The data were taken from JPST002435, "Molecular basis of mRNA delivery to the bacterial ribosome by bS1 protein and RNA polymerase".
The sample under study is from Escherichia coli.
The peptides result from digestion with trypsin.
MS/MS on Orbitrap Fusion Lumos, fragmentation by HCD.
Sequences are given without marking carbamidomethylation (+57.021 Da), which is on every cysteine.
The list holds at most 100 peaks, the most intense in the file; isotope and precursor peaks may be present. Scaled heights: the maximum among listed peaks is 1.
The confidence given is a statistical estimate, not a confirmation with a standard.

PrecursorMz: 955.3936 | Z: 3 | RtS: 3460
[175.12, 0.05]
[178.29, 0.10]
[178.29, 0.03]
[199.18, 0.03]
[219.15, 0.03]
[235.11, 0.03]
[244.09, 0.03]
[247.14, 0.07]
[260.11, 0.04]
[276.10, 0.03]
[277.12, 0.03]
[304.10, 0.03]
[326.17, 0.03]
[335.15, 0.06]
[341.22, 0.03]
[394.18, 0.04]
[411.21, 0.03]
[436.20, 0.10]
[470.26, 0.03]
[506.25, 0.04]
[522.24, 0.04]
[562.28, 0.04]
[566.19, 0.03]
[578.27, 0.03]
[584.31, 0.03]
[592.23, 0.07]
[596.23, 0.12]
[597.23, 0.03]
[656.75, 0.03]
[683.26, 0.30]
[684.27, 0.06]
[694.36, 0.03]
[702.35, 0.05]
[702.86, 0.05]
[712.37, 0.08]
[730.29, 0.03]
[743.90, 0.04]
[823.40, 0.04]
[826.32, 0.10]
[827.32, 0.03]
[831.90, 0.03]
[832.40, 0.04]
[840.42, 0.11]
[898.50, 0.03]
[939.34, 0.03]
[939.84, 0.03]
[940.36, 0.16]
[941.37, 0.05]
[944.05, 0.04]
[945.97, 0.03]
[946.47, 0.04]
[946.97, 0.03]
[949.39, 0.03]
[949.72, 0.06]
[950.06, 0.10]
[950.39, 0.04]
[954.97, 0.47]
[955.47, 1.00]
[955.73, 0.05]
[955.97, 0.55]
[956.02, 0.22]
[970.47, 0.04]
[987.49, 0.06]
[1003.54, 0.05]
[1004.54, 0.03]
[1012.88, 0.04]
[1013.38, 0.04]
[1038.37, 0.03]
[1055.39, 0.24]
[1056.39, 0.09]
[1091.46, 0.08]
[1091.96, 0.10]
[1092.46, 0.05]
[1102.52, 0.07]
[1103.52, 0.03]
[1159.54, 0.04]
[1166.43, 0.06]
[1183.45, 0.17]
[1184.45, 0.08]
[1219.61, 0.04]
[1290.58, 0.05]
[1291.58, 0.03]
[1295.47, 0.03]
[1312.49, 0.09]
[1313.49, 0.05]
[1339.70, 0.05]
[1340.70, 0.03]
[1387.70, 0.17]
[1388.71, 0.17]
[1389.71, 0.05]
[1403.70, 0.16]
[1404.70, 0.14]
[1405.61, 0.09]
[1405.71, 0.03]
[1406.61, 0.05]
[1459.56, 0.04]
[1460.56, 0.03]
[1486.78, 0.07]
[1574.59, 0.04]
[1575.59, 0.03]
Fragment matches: y1 (175.12) | y2 (335.15) | y3 (436.20) | y4 (596.23) | y5 (683.26) | y6 (826.32) | y7 (940.36) | y8 (1055.39) | y9 (1183.45) | y9^2 (592.23) | y10 (1312.49) | y10^2 (656.75) | y11 (1459.56) | y11^2 (730.29) | y12 (1574.59) | y15^2 (939.34) | y16^2 (1012.88) | b3 (341.22) | b4 (470.26) | b5 (584.31) | b6 (712.37) | b7 (840.42) | b8 (987.49) | b9 (1102.52) | b10 (1159.54) | b11 (1290.58) | b12 (1405.61) | y8-NH3 (1038.37) | y9-NH3 (1166.43) | y10-NH3 (1295.47) | b6-H2O (694.36) | b7-NH3 (823.40) | b8-NH3 (970.47) | a2 (199.18) | prec-H2O^3 (949.39) | prec-NH3^3 (949.72) | internal NE (244.09) | internal FE (277.12) | internal DGM (304.10) | y4 13C (597.23) | y5 13C (684.27) | y6 13C (827.32) | y15^2 13C (939.84) | y7 13C (941.37) | prec-NH3^3 13C (950.06) | prec-NH3^3 13C2 (950.39) | y16^2 13C (1013.38) | y8 13C (1056.39) | b9 13C (1103.52) | y9 13C (1184.45) | b11 13C (1291.58) | y10 13C (1313.49) | b12 13C (1406.61) | y11 13C (1460.56) | y12 13C (1575.59)
Potential peptides:
1. IINENQQFDGMDFEQDNE[Methyl]SCTCR | 90%
PTMs: methylation on E18
Monoisotopic mass: 2863.1484 Da
Precursor mass error: +3.7 ppm
Explained intensity: 43%
Backbone bonds with an ion: 20 of 22
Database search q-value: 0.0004
Neutral mass: 2863.159 Da